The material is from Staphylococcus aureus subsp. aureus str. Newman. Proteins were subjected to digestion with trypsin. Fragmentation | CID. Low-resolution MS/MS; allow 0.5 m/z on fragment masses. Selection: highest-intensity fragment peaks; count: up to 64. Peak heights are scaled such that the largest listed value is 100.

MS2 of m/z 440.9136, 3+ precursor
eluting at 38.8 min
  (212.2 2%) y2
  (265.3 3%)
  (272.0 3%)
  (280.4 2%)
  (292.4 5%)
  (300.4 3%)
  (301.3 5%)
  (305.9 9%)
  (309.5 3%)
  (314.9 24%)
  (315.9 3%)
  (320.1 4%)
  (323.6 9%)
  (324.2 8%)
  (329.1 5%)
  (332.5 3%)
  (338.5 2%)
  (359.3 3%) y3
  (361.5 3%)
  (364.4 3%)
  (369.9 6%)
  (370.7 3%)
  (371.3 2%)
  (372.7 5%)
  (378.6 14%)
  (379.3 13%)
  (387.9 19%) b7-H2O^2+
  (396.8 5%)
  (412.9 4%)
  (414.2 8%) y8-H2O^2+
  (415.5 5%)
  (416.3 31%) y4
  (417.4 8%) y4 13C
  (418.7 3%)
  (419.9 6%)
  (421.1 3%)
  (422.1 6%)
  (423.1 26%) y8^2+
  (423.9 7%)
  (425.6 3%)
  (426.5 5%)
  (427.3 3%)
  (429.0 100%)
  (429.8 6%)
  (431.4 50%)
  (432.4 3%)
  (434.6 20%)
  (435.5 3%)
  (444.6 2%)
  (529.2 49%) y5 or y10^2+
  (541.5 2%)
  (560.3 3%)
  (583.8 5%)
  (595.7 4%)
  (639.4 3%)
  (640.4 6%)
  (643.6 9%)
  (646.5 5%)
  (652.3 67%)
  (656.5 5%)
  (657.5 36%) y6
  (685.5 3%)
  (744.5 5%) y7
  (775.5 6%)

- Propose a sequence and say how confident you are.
  QK(+8)PNTSQLGFGK(+8), probability 0.99

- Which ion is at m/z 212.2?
  The peak at m/z 212.2 is assigned to y2, which represents the last 2 residues (GK), charge 1+.